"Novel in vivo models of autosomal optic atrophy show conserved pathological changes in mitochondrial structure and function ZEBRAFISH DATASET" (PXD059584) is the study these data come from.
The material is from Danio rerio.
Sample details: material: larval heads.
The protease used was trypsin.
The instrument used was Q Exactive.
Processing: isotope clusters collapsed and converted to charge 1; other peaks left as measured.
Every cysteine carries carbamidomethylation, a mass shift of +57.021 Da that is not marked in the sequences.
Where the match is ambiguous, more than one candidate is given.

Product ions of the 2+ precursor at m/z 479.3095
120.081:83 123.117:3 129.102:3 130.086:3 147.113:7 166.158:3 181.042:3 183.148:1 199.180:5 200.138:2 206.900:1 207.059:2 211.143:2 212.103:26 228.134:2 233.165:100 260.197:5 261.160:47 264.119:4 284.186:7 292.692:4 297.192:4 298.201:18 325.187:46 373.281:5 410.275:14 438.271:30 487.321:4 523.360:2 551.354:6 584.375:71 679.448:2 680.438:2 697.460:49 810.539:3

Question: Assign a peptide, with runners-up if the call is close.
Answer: FIIPNIIK (high, 99%)

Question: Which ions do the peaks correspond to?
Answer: 120.08 immonium F; 129.10 y1-H2O; 130.09 y1-NH3; 147.11 y1; 183.15 internal-IP-CO; 200.14 internal-NI-CO; 211.14 internal-IP; 212.10 internal-PN; 228.13 internal-NI; 233.17 a2; 260.20 y2; 261.16 b2; 292.69 y5++; 325.19 internal-IPN; 373.28 y3; 438.27 internal-IIPN; 487.32 y4; 584.38 y5; 680.44 y6-NH3; 697.46 y6; 810.54 y7

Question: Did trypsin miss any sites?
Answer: None present.

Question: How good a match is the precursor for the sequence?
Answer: With a calculated m/z of 479.3102, the error comes to -1.5 ppm.

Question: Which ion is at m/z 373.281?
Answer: m/z: 373.281 | Ion: y3 | Description: the last 3 residues (IIK), charge 1+